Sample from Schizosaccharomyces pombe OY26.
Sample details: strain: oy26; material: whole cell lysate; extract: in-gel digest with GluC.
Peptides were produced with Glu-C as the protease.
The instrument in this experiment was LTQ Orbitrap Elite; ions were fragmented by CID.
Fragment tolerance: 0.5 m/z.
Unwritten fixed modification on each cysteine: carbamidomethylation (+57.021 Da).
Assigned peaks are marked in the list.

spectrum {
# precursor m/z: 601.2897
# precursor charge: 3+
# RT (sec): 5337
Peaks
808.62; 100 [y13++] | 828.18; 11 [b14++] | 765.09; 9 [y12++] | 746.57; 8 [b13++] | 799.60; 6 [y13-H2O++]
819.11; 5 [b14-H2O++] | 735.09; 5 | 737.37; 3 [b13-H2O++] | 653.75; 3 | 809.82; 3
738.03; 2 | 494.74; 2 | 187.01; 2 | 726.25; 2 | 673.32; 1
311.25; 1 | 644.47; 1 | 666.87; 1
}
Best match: SVSPVHVDGRYFFYE (90%)
Modified residues: none
Calculated mass: 1800.8471 Da
Precursor error: +0.1 ppm
Explained intensity: 87%
Cleavages seen: 4 of 14
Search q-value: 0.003
Protein's organism: Schizosaccharomyces pombe
Precursor neutral mass: 1800.847 Da
Cleavage: one end was not made by the enzyme
Order not fixed by the main ion series: S1-V2, P4-F13